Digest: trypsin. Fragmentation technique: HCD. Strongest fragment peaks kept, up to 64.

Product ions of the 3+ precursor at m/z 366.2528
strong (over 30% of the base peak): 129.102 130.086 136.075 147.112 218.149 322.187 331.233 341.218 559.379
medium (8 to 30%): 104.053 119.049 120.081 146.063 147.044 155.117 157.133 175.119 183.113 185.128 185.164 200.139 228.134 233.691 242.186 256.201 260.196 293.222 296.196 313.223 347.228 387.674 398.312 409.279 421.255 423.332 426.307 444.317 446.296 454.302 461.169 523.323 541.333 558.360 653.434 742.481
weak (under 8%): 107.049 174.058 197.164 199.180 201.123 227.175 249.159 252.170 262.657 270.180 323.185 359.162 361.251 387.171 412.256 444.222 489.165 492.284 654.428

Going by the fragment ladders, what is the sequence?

The precursor sits at m/z 366.2528 with charge 3+, so the neutral mass is 1095.737 Da.

y ladder as read from the C-terminus, with water plus a proton (19.018) as the base:
y1 147.112: +128.094 = K
y2 218.149: +71.037 = A
y3 331.233: +113.084 = L/I
y4 444.317: +113.084 = L/I
y5 558.360: +114.043 = N
y7 742.481: +184.121 = perhaps A + L/I (order unknown)
Taking the last y ion from MH+ leaves 354.26 = residues not identified by this step

b series, reading in from the N-terminus, initial value a proton (1.007):
b2 242.186: +241.179 = perhaps K + L/I (order unknown)
b4 426.307: +184.121 = perhaps A + L/I (order unknown)
b6 653.434: +227.127 = perhaps A + R, or L/I + N, or Q + V (order unknown)

Given the precursor mass, the b ion at 242.186 and the y ion at 742.481 break bonds that are 113.08 apart: L/I
Given the precursor mass, the b ion at 426.307 and the y ion at 742.481 break bonds that are 71.04 apart: A
Given the precursor mass, the b ion at 426.307 and the y ion at 558.360 break bonds that are 113.08 apart: L/I

That gives [241.179]LALNLLAK; these steps do not settle the rest. Leu and Ile weigh the same, so both are written L.

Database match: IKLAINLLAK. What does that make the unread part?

241.179 = IK (calculated 241.179)
The whole peptide comes to 1095.738 Da, against 1095.737 measured.

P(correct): 99%
Fragment annotation: 129.10 y1-H2O; 130.09 y1-NH3; 147.11 y1; 200.14 y2-H2O; 201.12 y2-NH3; 218.15 y2; 242.19 b2; 313.22 y3-H2O; 331.23 y3; 341.22 int INL; 398.31 a4; 409.28 b4-NH3; 412.26 int LAIN; 426.31 b4; 444.32 y4; 454.30 int INLL; 541.33 y5-NH3; 558.36 y5; 653.43 b6; 742.48 y7